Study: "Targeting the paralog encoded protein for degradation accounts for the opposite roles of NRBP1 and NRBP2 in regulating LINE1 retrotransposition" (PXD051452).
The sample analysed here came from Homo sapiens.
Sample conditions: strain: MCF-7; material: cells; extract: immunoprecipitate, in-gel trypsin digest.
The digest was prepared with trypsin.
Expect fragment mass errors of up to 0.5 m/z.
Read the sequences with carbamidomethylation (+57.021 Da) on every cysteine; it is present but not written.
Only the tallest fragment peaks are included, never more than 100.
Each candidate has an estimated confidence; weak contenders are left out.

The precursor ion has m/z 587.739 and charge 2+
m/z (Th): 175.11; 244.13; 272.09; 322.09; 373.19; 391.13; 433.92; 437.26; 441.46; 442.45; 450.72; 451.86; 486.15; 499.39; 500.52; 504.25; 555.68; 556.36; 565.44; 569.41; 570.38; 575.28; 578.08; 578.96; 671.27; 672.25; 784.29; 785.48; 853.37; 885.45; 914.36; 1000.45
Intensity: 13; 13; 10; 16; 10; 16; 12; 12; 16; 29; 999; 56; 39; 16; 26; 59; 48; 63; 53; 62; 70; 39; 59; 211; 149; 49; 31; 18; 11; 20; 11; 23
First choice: SSDTLAM(diox)DM(ox)R [0.90]
Bonds covered: 6 of 9
Organism: Homo sapiens
Measured neutral mass: 1173.463 Da
Residues whose order the peaks leave open: S1-D3, M9-R10
Fragment annotation:
272.09 → b3-H2O+
373.19 → b4-H2O+
391.13 → b4+
437.26 → y3+
486.15 → b5-H2O+
504.25 → b5+
575.28 → b6+
578.96 → prec-H2O++
671.27 → y5+
672.25 → y5+ iso1
784.29 → y6+
785.48 → y6+ iso1
853.37 → b8+
885.45 → y7+